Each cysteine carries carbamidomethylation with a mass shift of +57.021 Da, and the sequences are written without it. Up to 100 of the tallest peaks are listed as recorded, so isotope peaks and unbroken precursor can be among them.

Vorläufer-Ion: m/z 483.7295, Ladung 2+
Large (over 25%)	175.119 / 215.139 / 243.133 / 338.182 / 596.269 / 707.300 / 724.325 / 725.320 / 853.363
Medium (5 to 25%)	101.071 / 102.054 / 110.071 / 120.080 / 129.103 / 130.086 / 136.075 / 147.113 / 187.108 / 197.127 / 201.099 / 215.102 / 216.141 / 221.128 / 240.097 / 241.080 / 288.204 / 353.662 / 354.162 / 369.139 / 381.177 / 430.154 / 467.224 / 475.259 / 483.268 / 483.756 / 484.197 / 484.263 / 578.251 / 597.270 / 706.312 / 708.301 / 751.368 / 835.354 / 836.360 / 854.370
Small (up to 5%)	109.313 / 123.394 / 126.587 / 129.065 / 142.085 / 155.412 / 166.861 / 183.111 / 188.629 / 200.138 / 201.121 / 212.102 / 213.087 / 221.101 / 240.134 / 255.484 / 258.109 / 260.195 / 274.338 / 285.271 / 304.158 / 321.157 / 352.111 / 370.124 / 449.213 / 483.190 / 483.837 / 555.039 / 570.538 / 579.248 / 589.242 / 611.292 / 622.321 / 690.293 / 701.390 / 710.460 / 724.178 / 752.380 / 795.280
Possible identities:
1) LEQEEYR - 99%
Precursor error: -1.0 ppm; Matched intensity: 60%; Bonds covered: 6 of 6; Order taken from the database: none
Peaks accounted for:
101.07,imm. Q
102.05,imm. E
136.08,imm. Y
175.12,y1
215.14,a2
216.14,a2 isotope
240.10,int EQ-H2O
243.13,b2
258.11,int EQ
321.16,y2-NH3
338.18,y2
353.66,y5-H2O^2+
354.16,y5-H2O^2+ isotope
449.21,y3-H2O
467.22,y3
578.25,y4-H2O
596.27,y4
597.27,y4 isotope
706.31,y5-H2O
707.30,y5-NH3
708.30,y5-NH3 isotope
724.33,y5
835.35,y6-H2O
836.36,y6-H2O isotope
853.36,y6
854.37,y6 isotope

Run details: Sample conditions: run type: standard. Acquired with HCD fragmentation. Source: synthetic peptides.